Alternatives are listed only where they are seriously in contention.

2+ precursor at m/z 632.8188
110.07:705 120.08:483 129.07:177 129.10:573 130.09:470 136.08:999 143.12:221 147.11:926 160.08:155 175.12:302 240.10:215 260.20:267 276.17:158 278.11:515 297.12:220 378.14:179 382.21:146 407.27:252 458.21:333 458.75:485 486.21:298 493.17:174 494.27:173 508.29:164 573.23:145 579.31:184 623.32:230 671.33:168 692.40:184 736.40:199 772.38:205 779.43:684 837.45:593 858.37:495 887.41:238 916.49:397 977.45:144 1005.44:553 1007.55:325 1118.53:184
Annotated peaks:
y1	147.11
y2	260.20
y3	407.27
y5	579.31
y6	692.40
y7	779.43
y8	916.49
y8²⁺	458.75
y9²⁺	494.27
b3	278.11
b5	486.21
b9	858.37
b10	1005.44
b11	1118.53
y1-H2O	129.10
y1-NH3	130.09
a5	458.21
a10	977.45
H immonium	110.07
F immonium	120.08
Y immonium	136.08
Peptide call: GGYAHSLGDFIK (prob. 0.99)
Molecular formula: C58H85N15O17; Calculated monoisotopic mass: 1263.6248 Da; Error: -1.4 ppm; Cleavages seen: 8 of 11; Order not shown by the fragments: G1-Y3, G8-D9
Likely co-fragmented peptide: EQGITIDVAYR [z=2] - y1 175.12, y4 508.29, y5 623.32, y6 736.40, y7 837.45, y9 1007.55

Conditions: Organism(s): Paracoccus denitrificans SD1. Conditions of this sample: material: cells. Digestion was done with trypsin. Fragmentation by HCD; spectra measured on Orbitrap Exploris 480.